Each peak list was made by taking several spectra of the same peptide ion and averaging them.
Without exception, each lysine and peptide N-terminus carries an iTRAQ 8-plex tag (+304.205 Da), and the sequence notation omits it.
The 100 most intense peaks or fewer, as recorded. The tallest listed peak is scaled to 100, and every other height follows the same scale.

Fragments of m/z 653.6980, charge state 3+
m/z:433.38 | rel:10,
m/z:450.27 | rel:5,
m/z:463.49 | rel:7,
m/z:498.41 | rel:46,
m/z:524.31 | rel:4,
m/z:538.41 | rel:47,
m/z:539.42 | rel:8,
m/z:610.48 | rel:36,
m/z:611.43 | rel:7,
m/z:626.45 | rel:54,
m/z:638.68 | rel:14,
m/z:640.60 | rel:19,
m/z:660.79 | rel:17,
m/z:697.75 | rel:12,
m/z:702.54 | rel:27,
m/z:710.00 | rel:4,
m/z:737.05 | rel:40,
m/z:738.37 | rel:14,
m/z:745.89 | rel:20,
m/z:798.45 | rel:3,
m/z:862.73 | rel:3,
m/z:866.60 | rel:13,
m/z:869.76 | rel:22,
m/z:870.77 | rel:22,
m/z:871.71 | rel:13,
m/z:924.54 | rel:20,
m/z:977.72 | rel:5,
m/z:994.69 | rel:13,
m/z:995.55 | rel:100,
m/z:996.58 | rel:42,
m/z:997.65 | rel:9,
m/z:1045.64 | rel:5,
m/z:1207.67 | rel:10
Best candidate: QFGTWAPDITSK - 0.99
Chemical formula: C76[13C]14H139N21[15N]2O25
Cleavages seen: 6 of 11
Protein: Rhodanese-like/PpiC domain-containing protein 12, chloroplastic (At5g19370, Q93WI0)
Location: 235-246
Order not fixed by the main ion series: Q1-T4, P7-D8, S11-K12
Peak labels:
433.38  b1 or y1-H2O
498.41  b6(2+)
538.41  y2
539.42  y2 13C
660.79  b9(2+)
702.54  b10-H2O(2+)
738.37  b4
745.89  b11-H2O(2+)
924.54  b5
995.55  b6
996.58  b6 13C
1207.67  b8

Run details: The sample material stems from Arabidopsis thaliana. The method of fragmentation was CID. Fragments were measured at unit resolution, so match them within 0.5 m/z.